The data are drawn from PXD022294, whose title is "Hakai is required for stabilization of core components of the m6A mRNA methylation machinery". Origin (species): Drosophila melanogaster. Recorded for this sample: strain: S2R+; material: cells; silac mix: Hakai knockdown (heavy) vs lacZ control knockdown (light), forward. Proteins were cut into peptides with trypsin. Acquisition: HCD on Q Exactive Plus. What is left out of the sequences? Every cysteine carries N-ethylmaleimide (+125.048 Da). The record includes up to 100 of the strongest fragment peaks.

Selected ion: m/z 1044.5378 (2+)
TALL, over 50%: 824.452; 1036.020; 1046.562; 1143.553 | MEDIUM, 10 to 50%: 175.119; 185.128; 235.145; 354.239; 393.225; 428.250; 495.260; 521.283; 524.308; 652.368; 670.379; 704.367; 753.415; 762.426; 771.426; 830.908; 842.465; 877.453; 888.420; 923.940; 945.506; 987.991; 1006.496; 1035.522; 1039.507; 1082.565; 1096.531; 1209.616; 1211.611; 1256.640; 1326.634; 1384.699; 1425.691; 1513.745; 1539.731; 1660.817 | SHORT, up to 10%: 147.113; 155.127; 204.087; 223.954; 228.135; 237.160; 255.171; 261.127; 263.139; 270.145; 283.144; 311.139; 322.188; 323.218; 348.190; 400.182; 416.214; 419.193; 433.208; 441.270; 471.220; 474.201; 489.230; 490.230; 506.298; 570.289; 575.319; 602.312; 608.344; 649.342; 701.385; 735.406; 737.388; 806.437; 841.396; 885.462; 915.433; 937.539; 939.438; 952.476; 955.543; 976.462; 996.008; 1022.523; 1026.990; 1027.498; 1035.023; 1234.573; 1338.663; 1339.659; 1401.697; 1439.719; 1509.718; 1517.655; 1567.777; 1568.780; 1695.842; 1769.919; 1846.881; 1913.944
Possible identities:
* IKADFEQLHEDLQQAFR 0.90
Molecular formula: C93H142N26O29
Theoretical neutral mass: 2087.0436 Da
Bonds covered: 16 of 16
Organism: Drosophila melanogaster
Interpreted peaks: y(1) at 175.12 | y(2) at 322.19 | y(3) at 393.23 | y(4) at 521.28 | y(5) at 649.34 | y(6) at 762.43 | y(7) at 877.45 | y(8) at 1006.50 | y(9) at 1143.55 | y(10) at 1256.64 | y(11) at 1384.70 | y(12) at 1513.75 | y(13) at 1660.82 | y(13)++ at 830.91 | y(14)++ at 888.42 | y(15) at 1846.88 | y(15)++ at 923.94 | y(16)++ at 987.99 | b(4) at 428.25 | b(5) at 575.32 | b(6) at 704.37 | b(8) at 945.51 | b(9) at 1082.57 | b(10) at 1211.61 | b(11) at 1326.63 | b(12) at 1439.72 | b(13) at 1567.78 | b(14) at 1695.84 | b(16) at 1913.94 | y(15)-NH3++ at 915.43 | precursor-H2O++ at 1035.52 | precursor-NH3++ at 1036.02 | b(13) M+1 at 1568.78